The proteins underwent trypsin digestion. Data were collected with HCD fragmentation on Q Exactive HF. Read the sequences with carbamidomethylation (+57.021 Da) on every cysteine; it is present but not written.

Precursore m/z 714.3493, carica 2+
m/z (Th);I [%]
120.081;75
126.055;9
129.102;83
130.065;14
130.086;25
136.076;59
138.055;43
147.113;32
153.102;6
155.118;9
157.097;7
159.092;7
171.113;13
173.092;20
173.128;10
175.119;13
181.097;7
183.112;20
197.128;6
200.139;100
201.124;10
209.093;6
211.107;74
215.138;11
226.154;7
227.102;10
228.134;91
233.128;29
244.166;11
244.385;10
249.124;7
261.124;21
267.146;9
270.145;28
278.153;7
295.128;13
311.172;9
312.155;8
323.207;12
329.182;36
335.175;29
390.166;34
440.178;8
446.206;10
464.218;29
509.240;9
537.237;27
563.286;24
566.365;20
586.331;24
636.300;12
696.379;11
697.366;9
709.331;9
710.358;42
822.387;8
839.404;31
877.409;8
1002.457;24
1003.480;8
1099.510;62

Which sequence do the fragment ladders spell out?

Since the precursor at m/z 714.3493 has charge 2+, its neutral mass is 1426.684 Da.

y ladder, starting at 19.018 for water plus a proton, read from the C-terminus:
y1 147.113: +128.095 = K
y2 278.153: +131.040 = M
y3 335.175: +57.022 = G
y4 464.218: +129.043 = E
y5 563.286: +99.068 = V
y6 710.358: +147.072 = F
y7 839.404: +129.046 = E
y8 1002.457: +163.053 = Y
y9 1099.510: +97.053 = P
Last y ion to whole peptide (MH+): 328.18 = a stretch of undetermined residues

b ions, from the N-terminus, starting at a proton (1.007):
b2 228.134: +227.127 = a gap (could be A + R, or L/I + N, or Q + V, in either order)
b3 329.182: +101.048 = T

Result: {227.127}TPYEFVEGMK, incomplete where a mass is shown.

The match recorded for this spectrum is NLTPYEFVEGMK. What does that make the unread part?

NL weighs 227.127, for the gap of 227.127.
The peptide's calculated mass is 1426.680 Da.

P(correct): 0.99
Matched peaks: 120.081 (F immonium); 129.102 (y1-H2O+); 130.086 (y1-NH3+); 136.076 (Y immonium); 147.113 (y1+); 197.128 (internal LT-H2O); 200.139 (a2+); 211.107 (b2-NH3+); 215.138 (internal LT); 228.134 (b2+); 261.124 (y2-NH3+); 278.153 (y2+); 311.172 (b3-H2O+); 312.155 (b3-NH3+); 329.182 (b3+); 335.175 (y3+); 390.166 (internal PYE); 440.178 (internal YEF); 446.206 (y4-H2O+); 464.218 (y4+); 537.237 (internal PYEF); 563.286 (y5+); 636.300 (internal PYEFV); 710.358 (y6+); 839.404 (y7+); 1002.457 (y8+); 1099.510 (y9+)